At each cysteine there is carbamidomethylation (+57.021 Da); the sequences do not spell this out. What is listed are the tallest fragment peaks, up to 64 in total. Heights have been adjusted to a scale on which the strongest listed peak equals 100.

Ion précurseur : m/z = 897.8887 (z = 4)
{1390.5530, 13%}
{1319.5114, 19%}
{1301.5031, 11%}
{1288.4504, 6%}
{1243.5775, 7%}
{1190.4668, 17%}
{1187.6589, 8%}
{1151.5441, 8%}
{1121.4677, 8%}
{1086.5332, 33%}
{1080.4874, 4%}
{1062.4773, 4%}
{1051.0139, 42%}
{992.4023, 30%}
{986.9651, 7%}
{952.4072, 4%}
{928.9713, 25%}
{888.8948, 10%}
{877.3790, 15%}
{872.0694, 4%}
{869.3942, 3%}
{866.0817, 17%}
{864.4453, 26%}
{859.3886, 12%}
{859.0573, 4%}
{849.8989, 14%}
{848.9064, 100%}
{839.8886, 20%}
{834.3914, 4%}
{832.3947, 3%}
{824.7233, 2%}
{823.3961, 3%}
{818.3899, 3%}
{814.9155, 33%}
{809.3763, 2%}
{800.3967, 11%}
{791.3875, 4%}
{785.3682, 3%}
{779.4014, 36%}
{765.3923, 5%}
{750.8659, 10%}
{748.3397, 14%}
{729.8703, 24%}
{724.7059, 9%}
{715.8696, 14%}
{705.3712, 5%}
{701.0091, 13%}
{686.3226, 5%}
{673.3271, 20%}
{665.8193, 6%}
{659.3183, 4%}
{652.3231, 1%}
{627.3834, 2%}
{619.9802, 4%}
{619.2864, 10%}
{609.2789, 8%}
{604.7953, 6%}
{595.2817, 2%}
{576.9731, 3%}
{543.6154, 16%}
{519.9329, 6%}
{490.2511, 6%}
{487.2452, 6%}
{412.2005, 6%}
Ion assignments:
490.2511 → y4
619.2864 → y5
748.3397 → y6
877.3790 → y7
992.4023 → y8
1121.4677 → y9
1288.4504 → y10
686.3226 → b7
823.3961 → b8
412.2005 → b8^2
604.7953 → b12^2
673.3271 → b13^2
729.8703 → b14^2
779.4014 → b15^2
519.9329 → b15^3
814.9155 → b16^2
543.6154 → b16^3
864.4453 → b17^2
928.9713 → b18^2
1051.0139 → b20^2
701.0091 → b20^3
1086.5332 → b21^2
1190.4668 → y10-H3PO4
1319.5114 → y11-H3PO4
1390.5530 → y12-H3PO4
Putative peptide: KCGSGPVHISGQHLVAVEEDAES[Phospho]EDEEEEDVK (0.99)
PTMs: phosphorylation on S23 | Formula: C144H227N40O63PS | Monoisotopic mass: 3587.5247 Da | Precursor mass error: +0.3 ppm | Matched intensity: 55% | Bond coverage: 18 of 31 | From protein: Nucleophosmin (NPM1, P06748) | Organism: Homo sapiens | Neutral mass: 3587.526 Da | Cleavage: one end was not made by the enzyme | Order taken from the database: K1-V7, I9-Q12, E19-D20, E29-K32

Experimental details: The material is from Homo sapiens. Sample conditions: strain: P31/FUJ; material: acute myeloid leukaemia cell line cells; health: acute myeloid leukaemia; treatment: cytarabine; dose: 2 µM; time: 2 h; extract: phosphopeptide enrichment (TiO2). The protease here was trypsin. The instrument in this experiment was Q Exactive.